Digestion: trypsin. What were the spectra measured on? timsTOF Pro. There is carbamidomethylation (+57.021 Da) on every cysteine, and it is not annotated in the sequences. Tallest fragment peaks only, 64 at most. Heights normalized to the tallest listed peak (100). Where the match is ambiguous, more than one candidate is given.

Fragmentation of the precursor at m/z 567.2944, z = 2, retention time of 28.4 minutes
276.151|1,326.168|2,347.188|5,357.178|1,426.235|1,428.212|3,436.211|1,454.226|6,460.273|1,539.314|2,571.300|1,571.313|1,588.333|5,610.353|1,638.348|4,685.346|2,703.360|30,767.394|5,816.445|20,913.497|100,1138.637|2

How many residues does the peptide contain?
10 amino acid residues.

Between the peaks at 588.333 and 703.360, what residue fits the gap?
The match is aspartate (D): gap 115.027, residue mass 115.027.

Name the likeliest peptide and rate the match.
GYPIDQLAEK
ID confidence: confident

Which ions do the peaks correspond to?
913.497 = y8, 703.360 = y6, 816.445 = y7, 454.226 = int PIDQ, 588.333 = y5, 347.188 = y3, 638.348 = int PIDQLA, 428.212 = int DQLA, 326.168 = int PID, 685.346 = y6-H2O, 460.273 = y4, 357.178 = int IDQ, 571.313 = y5-NH3, 276.151 = y2

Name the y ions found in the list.
y2, y3, y4, y5, y6, y7 and y8.

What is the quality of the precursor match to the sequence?
Theory gives m/z 567.2955; the error is then -1.9 ppm.